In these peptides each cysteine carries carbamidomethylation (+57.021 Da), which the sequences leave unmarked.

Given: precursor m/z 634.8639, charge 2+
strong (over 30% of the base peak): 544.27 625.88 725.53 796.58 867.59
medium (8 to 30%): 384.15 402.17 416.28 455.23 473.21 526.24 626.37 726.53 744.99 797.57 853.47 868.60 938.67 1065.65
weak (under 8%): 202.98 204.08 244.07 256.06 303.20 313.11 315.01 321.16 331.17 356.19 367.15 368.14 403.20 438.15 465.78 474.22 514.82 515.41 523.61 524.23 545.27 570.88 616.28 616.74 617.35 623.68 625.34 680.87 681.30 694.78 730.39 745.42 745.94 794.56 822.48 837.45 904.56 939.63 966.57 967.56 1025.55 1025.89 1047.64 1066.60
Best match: GADSAAAPLVLVGK
Confidence: 99%
Modifications: none
Chemical formula: C56H97N15O18
Error: -0.3 ppm
Source protein: Probable cytosol aminopeptidase (pepA, A0A1E7YQ04)
Protein positions: 256-269
Protein's organism: Acidithiobacillus caldus
Order not fixed by the main ion series: G1-A2, P8-L9, G13-K14
Peak identities:
  204.08 y2
  416.28 y4
  515.41 y5
  725.53 y7
  796.58 y8
  867.59 y9
  938.67 y10
  570.88 y12^2+
  244.07 b3
  331.17 b4
  402.17 b5
  473.21 b6
  544.27 b7
  853.47 b10
  966.57 b11
  1065.65 b12
  313.11 b4-H2O
  384.15 b5-H2O
  455.23 b6-H2O
  526.24 b7-H2O
  1047.64 b12-H2O
  625.88 prec-H2O^2+
  403.20 b5 M+1
  474.22 b6 M+1
  545.27 b7 M+1
  726.53 y7 M+1
  797.57 y8 M+1
  868.60 y9 M+1
  939.63 y10 M+1
  967.56 b11 M+1
  1066.60 b12 M+1

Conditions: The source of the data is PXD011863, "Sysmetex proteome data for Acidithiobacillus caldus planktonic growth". The biological material was derived from Acidithiobacillus caldus. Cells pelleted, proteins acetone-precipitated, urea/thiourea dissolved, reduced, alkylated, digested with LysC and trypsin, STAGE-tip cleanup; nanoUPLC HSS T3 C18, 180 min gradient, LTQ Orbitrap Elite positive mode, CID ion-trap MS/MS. The peptides come from proteins digested with trypsin. The measurements were made on LTQ Orbitrap Elite. The fragment scans are low resolution (about ±0.5 m/z).